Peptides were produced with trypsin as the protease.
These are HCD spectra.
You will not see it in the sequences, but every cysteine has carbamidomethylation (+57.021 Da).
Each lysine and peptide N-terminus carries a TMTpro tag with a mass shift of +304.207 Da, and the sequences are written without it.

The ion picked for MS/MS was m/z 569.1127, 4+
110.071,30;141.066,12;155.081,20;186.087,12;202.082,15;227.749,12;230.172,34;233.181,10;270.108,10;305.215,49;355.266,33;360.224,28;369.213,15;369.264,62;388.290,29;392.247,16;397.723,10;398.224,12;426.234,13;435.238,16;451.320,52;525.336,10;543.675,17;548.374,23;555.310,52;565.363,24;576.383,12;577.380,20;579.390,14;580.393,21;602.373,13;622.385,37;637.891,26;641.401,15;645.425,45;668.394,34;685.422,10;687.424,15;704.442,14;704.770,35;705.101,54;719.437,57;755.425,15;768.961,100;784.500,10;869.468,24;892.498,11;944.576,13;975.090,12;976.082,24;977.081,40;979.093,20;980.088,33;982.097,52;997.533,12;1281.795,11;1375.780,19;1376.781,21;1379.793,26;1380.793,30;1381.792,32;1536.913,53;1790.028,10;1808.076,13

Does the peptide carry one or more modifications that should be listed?
No reportable modification.

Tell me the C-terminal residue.
K, that is, lysine.

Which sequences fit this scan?
KPASGPGAVVRPPK - 0.99

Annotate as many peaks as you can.
451.32 [y1]; 548.37 [y2]; 645.43 [y3]; 1281.80 [y10]; 641.40 [y10++]; 1536.91 [y13]; 768.96 [y13++]; 369.26 [b1++]; 525.34 [b5++]; 602.37 [b7++]; 637.89 [b8++]; 687.42 [b9++]; 543.68 [b11+++]; 784.50 [y4-NH3]; 305.22 [whole tag]
Apparently also in the isolation window: SYLSGGAGAAGGGGADPGNK/4 at m/z 568.80, with 555.31 [b2]; 565.36 [y2]; 622.39 [y3]; 668.39 [b3]; 719.44 [y4]; 755.43 [b4]; 869.47 [b6]; 997.53 [b8]